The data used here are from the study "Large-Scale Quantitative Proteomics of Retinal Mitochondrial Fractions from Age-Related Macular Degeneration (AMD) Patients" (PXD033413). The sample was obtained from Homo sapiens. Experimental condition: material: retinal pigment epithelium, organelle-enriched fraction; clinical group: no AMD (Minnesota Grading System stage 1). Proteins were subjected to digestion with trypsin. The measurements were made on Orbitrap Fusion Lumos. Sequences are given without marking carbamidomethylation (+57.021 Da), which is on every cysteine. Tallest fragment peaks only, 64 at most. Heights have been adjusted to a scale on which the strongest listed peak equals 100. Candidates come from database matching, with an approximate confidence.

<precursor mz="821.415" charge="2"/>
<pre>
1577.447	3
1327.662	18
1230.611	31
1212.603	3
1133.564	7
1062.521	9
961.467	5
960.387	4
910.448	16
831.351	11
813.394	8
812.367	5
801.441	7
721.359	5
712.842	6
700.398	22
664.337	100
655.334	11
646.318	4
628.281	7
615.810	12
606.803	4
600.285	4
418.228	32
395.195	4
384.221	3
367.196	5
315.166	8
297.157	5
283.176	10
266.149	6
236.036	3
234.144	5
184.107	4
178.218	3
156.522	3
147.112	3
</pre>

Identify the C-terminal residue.
K (lysine).

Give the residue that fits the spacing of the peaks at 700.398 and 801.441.
Between the peaks lies a gap of 101.043, matching threonine (T), for which the residue mass is 101.048.

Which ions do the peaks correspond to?
147.112 [y1] | 234.144 [y2] | 418.228 [y4] | 700.398 [y7] | 801.441 [y8] | 961.467 [y9] | 1062.521 [y10] | 1133.564 [y11] | 1230.611 [y12] | 615.810 [y12++] | 1327.662 [y13] | 664.337 [y13++] | 721.359 [y14++] | 315.166 [b3] | 1212.603 [y12-H2O] | 606.803 [y12-H2O++] | 655.334 [y13-H2O++] | 712.842 [y14-NH3++] | 297.157 [b3-H2O] | 395.195 [b4-NH3] | 266.149 [PPA internal] | 283.176 [PGK internal] | 367.196 [PPAT internal] | 384.221 [TPGK internal]

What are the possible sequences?
  LSNPPATCTPGKPSSK | 0.99

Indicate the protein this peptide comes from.
Transmembrane anterior posterior transformation protein 1 homolog (TAPT1, Q6NXT6), residues 467 to 482.

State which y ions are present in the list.
y1, y2, y4, y7, y8, y9, y10, y11, y12, y13 and y14.